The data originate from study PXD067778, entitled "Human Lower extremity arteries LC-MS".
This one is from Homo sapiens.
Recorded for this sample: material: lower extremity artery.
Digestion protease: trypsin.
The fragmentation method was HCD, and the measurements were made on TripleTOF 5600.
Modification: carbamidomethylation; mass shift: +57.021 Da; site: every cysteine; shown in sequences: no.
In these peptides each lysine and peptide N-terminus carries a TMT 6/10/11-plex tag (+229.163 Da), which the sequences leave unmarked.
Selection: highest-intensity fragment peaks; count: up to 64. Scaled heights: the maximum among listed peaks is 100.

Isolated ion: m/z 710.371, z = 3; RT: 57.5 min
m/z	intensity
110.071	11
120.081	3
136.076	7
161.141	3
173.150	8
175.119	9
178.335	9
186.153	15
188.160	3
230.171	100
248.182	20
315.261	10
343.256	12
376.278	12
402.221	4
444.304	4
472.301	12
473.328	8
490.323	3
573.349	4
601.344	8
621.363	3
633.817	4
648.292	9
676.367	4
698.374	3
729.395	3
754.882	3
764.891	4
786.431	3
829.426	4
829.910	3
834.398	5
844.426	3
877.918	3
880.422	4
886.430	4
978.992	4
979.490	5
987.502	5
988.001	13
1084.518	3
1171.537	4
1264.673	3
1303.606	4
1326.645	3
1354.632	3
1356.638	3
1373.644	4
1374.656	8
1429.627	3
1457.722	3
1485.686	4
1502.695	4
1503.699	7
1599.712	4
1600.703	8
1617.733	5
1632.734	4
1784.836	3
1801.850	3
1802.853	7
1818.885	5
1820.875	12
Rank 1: LEEAGGATSAQIEMNK, carrying a sodium ion in place of a proton (+21.982 Da) at an undetermined site
Reliability: 90%
Lower-ranked matches: none
Annotation: {"230.171": "intact tag", "315.261": "a1", "343.256": "b1", "376.278": "y1", "444.304": "a2", "472.301": "b2", "490.323": "y2", "573.349": "a3", "601.344": "b3", "621.363": "y3", "729.395": "b5", "764.891": "y13(2+)", "786.431": "b6", "1457.722": "y12"}